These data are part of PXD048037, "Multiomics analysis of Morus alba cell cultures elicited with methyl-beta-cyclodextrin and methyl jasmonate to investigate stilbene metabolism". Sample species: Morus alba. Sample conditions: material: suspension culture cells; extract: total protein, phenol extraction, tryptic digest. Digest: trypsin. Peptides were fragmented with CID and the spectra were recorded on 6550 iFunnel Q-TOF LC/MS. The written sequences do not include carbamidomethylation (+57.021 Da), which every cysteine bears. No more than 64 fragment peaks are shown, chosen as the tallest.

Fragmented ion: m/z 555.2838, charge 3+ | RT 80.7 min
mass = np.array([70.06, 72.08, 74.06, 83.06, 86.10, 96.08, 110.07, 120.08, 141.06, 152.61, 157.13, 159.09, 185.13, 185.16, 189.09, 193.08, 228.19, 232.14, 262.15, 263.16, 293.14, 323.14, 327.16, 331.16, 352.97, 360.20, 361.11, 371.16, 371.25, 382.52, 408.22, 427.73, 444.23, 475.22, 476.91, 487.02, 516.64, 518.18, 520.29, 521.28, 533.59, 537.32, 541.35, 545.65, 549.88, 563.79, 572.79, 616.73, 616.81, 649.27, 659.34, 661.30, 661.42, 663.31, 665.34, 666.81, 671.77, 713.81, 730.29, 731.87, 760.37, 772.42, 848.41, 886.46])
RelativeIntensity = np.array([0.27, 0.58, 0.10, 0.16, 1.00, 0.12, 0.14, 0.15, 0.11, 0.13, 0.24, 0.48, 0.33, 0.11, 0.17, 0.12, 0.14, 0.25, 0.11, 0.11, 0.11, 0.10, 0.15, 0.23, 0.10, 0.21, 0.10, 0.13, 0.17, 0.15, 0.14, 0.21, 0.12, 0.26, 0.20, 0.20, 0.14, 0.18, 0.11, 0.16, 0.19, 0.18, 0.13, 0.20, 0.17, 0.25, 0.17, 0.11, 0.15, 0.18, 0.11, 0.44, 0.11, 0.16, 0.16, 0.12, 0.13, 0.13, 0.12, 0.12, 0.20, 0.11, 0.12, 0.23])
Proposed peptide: ALFTSPSISVWDQGR (prob. 99%)
Modified residues: none
Monoisotopic mass: 1662.8366 Da
Mass error: -4.2 ppm
Explained intensity: 46%
From protein: glucan endo-1,3-beta-D-glucosidase (V5XWU1)
Protein positions: 218-232
Precursor neutral mass: 1662.830 Da
Termini: one end was not made by the enzyme
Residues whose order the peaks leave open: A1-L2, F3-S5, P6-S9, G14-R15
Ion assignments: 70.06 = imm P; 72.08 = imm V; 86.10 = imm L/I; 120.08 = imm F; 157.13 = a2; 159.09 = imm W; 185.13 = b2; 189.09 = internal TS; 232.14 = y2; 331.16 = y5^2; 360.20 = y3; 475.22 = y4; 563.79 = y10-H2O^2; 572.79 = y10^2; 661.30 = y5; 760.37 = y6; 886.46 = b9-H2O